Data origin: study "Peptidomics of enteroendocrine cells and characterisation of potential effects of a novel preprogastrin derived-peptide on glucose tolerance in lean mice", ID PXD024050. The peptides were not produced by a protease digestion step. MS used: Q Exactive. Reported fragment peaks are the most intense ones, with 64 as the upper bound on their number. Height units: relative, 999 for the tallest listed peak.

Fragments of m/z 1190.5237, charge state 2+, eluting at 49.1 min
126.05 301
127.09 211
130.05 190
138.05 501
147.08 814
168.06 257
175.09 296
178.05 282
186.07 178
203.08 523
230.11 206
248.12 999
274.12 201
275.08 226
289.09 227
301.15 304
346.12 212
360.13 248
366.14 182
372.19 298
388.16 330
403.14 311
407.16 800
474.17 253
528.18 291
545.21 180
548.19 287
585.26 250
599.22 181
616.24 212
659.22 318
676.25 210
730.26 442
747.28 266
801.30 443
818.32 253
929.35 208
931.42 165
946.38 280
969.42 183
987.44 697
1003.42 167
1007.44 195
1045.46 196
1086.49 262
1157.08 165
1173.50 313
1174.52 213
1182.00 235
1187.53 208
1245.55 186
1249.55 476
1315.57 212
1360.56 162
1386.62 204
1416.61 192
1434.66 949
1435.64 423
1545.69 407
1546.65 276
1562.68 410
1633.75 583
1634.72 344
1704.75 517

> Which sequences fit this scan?
AMANC(+57.02)QAAQGQYVHTGSSGAAATQ
P(correct): 0.99

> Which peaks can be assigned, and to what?
248.12 (y2), 1434.66 (y15), 147.08 (y1), 987.44 (y11), 1633.75 (y17), 203.08 (b2), 801.30 (b8-NH3), 730.26 (b7-NH3), 1545.69 (y16-NH3), 388.16 (b4), 659.22 (b6-NH3), 403.14 (internal-NC(+57.02)Q), 301.15 (y3-H2O), 372.19 (y4-H2O), 175.09 (a2), 548.19 (b5), 946.38 (b9), 747.28 (b7), 818.32 (b8), 474.17 (internal-ANC(+57.02)Q), 360.13 (internal-C(+57.02)QA), 1182.00 (precursor-NH3²⁺), 289.09 (internal-C(+57.02)Q), 275.08 (internal-NC(+57.02)), 346.12 (internal-ANC(+57.02)), 676.25 (b6), 929.35 (b9-NH3), 230.11 (y2-H2O), 274.12 (b3), 1045.46 (y21-NH3²⁺), 130.05 (y1-NH3)

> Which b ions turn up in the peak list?
b2, b3, b4, b5, b6, b7, b8 and b9.